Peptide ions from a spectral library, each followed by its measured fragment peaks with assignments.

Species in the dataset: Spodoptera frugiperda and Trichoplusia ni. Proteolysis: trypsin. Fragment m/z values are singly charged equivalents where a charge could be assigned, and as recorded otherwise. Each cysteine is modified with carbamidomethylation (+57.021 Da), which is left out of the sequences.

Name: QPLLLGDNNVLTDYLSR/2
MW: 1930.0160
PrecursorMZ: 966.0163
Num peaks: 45
129.259 1
144.020 1
168.108 2
175.119 3 y1
199.181 2
208.108 9 b2-18
209.092 2 b2-17
211.144 3 int. PL
213.963 2
241.321 2
262.088 3
262.151 2 y2
271.532 2
294.181 11
313.755 2
322.178 6 b3-17
339.203 7 b3
344.447 2
407.266 13
417.032 2
434.276 3 b4-18
435.262 12 b4-17
538.297 19 y4
548.347 3 b5-17
569.970 2
653.316 2 y5
719.412 3 b7-18
753.737 2
754.379 8 y6
867.470 17 y7
1080.557 8 y9
1194.607 21 y10
1276.615 2
1309.640 10 y11
1348.670 3 y12-18
1349.631 3 y12-17
1366.656 76 y12
1375.706 2 b13-18
1462.719 2 y13-17
1479.750 22 y13
1480.734 8
1592.838 7 y14
1705.900 9 y15
1895.996 5
1913.017 100
Confidence: confident

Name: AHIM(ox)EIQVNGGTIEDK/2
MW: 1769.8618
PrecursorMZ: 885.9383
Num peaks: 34
124.737 4
147.113 6 y1
159.148 4
169.473 4
181.109 7 a2
192.077 19
209.104 100 b2
262.140 21 y2
322.190 36 b3
373.172 11 y3-18
377.013 5
390.170 6 int. IM(ox)E
391.186 9 y3
469.222 8 b4
598.270 22 b5
693.364 8
711.348 10 b6
719.354 7 y7
730.325 6
818.429 7
819.446 6
833.399 9 y8
839.413 10 b7
853.954 6
932.475 10 y9
938.463 8 b8
1043.491 7 y10-17
1060.531 9 y10
1173.616 11 y11
1302.651 18 y12
1385.692 26 y13-64
1498.773 11 y14-64
1562.744 7 y14
1770.863 73 prec
Confidence: confident

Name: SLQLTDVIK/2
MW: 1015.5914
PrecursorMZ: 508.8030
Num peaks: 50
128.107 1
129.102 3 y1-18
130.087 3 y1-17
147.113 10 y1
173.129 100 a2
197.129 5
201.124 21 b2
214.155 3 int. LQ-28
217.082 2 int. TD
218.151 2
225.123 3
242.150 6 int. LQ
242.186 1 y2-18
260.197 11 y2
312.154 1 b3-17
316.151 8 int. TDV
326.172 2
329.182 8 b3
330.164 4 int. LTD
359.265 9 y3
383.228 1
401.240 6
423.187 3
429.235 10 int. LTDV
440.214 4
441.198 11
442.269 1 b4
444.210 1
458.225 3 int. QLTD
470.281 1
474.293 11 y4
494.263 1
512.272 5
514.323 1
529.301 3
539.282 5
540.268 8
542.318 1
557.292 8
575.341 32 y5
575.349 2
652.369 4
653.358 2
670.390 4
688.425 53 y6
781.443 5
798.472 44 y7-18
799.458 45 y7-17
816.483 56 y7
912.535 1 y8-17
Confidence: confident

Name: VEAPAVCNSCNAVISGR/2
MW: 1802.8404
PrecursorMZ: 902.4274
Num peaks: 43
129.102 16
129.111 2
141.102 3 int. AP-28
145.734 3
147.398 14
169.097 18 int. AP
170.820 3
175.119 3 y1
189.423 3
196.318 2
201.123 4 a2
229.119 16 b2
232.140 3 y2
237.185 3
242.532 3
268.165 12 int. PAV
300.154 5 b3
305.183 6
319.172 22 y3
339.204 4 int. APAV
432.257 14 y4
468.245 23 b5
531.688 4
578.753 3
592.189 5
602.355 4 y6
716.408 4 y7
751.378 32
753.851 4
876.437 5 y8
880.424 4
963.470 24 y9
974.394 5
981.466 9
1077.502 23 y10
1078.520 11
1112.516 7
1213.556 10
1237.546 100 y11
1336.620 41 y12
1338.602 4
1407.641 19 y13
1504.703 60 y14
Confidence: confident